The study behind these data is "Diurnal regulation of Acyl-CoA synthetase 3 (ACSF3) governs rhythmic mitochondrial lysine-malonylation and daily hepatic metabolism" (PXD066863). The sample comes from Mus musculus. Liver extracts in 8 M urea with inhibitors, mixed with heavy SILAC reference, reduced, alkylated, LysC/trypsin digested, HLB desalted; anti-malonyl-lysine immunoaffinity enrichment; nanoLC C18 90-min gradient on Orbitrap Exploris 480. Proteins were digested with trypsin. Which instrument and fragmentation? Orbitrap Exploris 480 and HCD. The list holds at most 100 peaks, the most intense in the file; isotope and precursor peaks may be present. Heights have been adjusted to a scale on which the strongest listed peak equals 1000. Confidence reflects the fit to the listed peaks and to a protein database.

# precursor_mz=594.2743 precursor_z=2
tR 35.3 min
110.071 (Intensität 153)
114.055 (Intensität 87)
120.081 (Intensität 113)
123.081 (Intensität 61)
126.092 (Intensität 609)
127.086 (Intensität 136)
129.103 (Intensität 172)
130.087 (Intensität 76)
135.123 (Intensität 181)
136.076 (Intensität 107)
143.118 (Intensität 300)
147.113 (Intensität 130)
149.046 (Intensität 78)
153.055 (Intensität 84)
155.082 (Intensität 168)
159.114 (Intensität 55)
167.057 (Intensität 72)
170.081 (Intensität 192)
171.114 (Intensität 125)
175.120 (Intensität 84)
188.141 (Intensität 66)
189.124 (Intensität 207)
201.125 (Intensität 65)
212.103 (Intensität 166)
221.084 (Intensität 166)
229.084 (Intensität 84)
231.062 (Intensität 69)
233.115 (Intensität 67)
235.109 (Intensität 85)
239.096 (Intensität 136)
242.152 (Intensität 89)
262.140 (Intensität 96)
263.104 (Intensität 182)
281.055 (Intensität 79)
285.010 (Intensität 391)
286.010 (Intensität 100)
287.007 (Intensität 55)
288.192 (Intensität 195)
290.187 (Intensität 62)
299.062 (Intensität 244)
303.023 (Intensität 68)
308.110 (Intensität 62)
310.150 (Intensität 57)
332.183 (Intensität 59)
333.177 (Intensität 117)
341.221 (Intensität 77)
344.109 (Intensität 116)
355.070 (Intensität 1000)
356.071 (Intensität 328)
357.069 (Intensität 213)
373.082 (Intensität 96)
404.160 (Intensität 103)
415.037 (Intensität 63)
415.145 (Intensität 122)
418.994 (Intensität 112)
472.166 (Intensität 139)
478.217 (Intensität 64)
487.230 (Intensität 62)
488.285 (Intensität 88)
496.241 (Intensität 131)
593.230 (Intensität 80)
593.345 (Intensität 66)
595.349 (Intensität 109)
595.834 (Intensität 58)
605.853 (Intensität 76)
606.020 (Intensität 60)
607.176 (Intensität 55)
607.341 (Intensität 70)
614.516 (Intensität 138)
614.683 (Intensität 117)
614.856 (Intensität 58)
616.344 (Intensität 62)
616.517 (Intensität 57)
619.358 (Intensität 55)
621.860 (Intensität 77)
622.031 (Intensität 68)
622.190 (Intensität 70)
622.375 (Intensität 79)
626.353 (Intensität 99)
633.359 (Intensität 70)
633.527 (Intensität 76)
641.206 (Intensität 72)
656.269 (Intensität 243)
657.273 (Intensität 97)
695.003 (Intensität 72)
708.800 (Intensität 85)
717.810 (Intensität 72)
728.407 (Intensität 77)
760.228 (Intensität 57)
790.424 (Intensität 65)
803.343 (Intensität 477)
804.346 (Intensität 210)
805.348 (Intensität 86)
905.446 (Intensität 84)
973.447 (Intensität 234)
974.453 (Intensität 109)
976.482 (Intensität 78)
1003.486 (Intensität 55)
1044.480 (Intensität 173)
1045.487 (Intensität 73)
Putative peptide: VAK(mal)FC(cam)YADK - 99%
Mods: malonylation on K3 and carbamidomethylation on C5 | Molecular formula: C53H78N12O17S | Theoretical neutral mass: 1186.5329 Da | Error: +1.0 ppm | Share of listed intensity explained: 20% | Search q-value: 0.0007 | From protein: Delta-1-pyrroline-5-carboxylate dehydrogenase, mitochondrial (Aldh4a1, Q8CHT0) | Species: Mus musculus | Precursor neutral mass: 1186.534 Da | Residues whose order the peaks leave open: V1-A2
Fragment annotation: 147.113: y1, 262.140: y2, 333.177: y3, 496.241: y4, 656.269: y5, 803.343: y6, 171.114: b2, 129.103: y1-18, 130.087: y1-17, 143.118: a2, 120.081: imm(F), 136.076: imm(Y), 657.273: y5 13C, 804.346: y6 13C, 805.348: y6 13C2